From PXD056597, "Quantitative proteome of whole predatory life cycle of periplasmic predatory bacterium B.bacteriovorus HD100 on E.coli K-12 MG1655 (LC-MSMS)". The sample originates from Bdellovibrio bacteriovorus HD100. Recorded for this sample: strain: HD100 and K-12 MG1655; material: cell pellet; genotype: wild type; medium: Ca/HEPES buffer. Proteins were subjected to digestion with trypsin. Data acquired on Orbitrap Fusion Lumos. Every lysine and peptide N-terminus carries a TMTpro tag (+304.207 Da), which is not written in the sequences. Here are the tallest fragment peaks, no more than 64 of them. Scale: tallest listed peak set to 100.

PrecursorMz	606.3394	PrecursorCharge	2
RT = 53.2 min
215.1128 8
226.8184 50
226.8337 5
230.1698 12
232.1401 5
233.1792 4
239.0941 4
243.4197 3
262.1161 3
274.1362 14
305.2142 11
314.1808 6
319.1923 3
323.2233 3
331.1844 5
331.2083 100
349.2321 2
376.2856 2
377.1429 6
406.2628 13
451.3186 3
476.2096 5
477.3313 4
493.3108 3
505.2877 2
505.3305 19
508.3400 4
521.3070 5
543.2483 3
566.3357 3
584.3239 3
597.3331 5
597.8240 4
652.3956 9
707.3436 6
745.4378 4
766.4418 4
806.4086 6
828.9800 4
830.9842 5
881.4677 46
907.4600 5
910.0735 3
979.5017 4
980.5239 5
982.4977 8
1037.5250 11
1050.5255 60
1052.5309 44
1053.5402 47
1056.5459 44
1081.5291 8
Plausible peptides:
- TVFNDVGR (0.99)
Modified residues: only the fixed ones | Elemental formula: C47[13C]7H87N13[15N]2O16 | Calculated monoisotopic mass: 1210.6631 Da | Precursor mass error: +1.0 ppm | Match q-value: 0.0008 | From protein: Flagellar hook-associated protein 1 (flgK, Q6MQD3) | Residues: 346-353 | Species: Bdellovibrio bacteriovorus | Measured neutral mass: 1210.664 Da
Assignments:
  215.1128 y2-NH3
  232.1401 y2
  305.2142 cleaved tag
  314.1808 y3-NH3
  331.2083 y3
  377.1429 internal FND
  406.2628 b1
  476.2096 internal VFND
  477.3313 a2
  505.3305 b2
  543.2483 y5-NH3
  597.3331 parent-H2O²⁺
  597.8240 parent-NH3²⁺
  652.3956 b3
  707.3436 y6
  766.4418 b4
  806.4086 y7
  881.4677 b5
  980.5239 b6